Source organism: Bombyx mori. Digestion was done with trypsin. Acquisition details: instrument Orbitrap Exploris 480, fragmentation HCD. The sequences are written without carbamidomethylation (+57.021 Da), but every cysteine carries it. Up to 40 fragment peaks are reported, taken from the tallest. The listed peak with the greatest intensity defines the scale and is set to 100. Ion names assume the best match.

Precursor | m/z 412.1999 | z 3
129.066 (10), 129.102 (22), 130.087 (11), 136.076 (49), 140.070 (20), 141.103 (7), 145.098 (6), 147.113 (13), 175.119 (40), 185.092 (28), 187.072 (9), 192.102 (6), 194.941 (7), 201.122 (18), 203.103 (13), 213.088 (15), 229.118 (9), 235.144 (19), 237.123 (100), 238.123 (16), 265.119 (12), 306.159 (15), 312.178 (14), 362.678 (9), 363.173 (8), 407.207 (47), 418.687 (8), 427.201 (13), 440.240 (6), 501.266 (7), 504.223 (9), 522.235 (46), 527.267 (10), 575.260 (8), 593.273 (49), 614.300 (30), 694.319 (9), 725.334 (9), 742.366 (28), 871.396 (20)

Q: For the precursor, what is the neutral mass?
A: By the relation M = (m/z − 1.00728) × 3, M is 1233.578 Da.

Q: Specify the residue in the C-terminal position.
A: It is arginine (R).

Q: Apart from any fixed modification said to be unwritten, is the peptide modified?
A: None.

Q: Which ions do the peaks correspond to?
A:
175.119	y1 +R
312.178	y2 +H
440.240	y3 +Q
527.267	y4 +S
614.300	y5 +S
742.366	y6 +Q
871.396	y7 +E
265.119	b2 +TY
725.334	y6-NH3
362.678	y6-H2O^2
363.173	y6-NH3^2
427.201	y7-H2O^2
522.235	b9-NH3^2
237.123	a2
201.122	VE-CO internal
229.118	VE internal
136.076	immonium Y

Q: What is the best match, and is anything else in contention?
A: TYVEQSSQHR - 0.99

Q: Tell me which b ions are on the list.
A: b2.

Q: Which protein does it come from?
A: Kinesin motor domain-containing protein (A0A8R2LWA4), residues 535 to 544.